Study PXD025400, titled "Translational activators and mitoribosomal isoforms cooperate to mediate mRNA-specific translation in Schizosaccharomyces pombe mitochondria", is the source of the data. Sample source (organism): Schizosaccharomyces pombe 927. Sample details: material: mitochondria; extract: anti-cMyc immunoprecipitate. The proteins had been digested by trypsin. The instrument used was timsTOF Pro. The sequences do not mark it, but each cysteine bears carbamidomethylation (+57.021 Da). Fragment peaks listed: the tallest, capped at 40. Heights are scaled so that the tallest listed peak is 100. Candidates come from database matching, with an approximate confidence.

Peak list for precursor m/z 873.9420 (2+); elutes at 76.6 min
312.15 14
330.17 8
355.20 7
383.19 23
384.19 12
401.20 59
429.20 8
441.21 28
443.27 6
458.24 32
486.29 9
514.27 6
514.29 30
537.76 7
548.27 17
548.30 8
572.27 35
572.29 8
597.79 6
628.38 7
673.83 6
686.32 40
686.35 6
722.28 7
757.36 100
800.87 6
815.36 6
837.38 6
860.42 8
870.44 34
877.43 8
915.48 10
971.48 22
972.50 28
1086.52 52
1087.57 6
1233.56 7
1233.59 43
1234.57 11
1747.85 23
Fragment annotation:
| m/z | ion |
|---|---|
| 312.15 | b3-H2O |
| 330.17 | b3 |
| 383.19 | b4-H2O |
| 401.20 | b4 |
| 441.21 | y4-NH3 |
| 458.24 | y4 |
| 486.29 | a5 |
| 514.29 | b5 |
| 572.27 | y5 |
| 673.83 | y12 2+ |
| 686.32 | y6 |
| 757.36 | y7 |
| 870.44 | y8 |
| 877.43 | b8 |
| 971.48 | y9 |
| 972.50 | b9-H2O |
| 1086.52 | y10 |
| 1233.59 | y11 |
Call: IESAIFDTLANNPDAR [99%]
Monoisotopic mass: 1745.8584 Da | Mass error: +6.3 ppm | Protein match: Isocitrate dehydrogenase [NAD] subunit 2, mitochondrial (idh2, Q9USP8) | Residues: 342-357 | Protein's organism: Schizosaccharomyces pombe | Order not fixed by the main ion series: I1-S3, P13-R16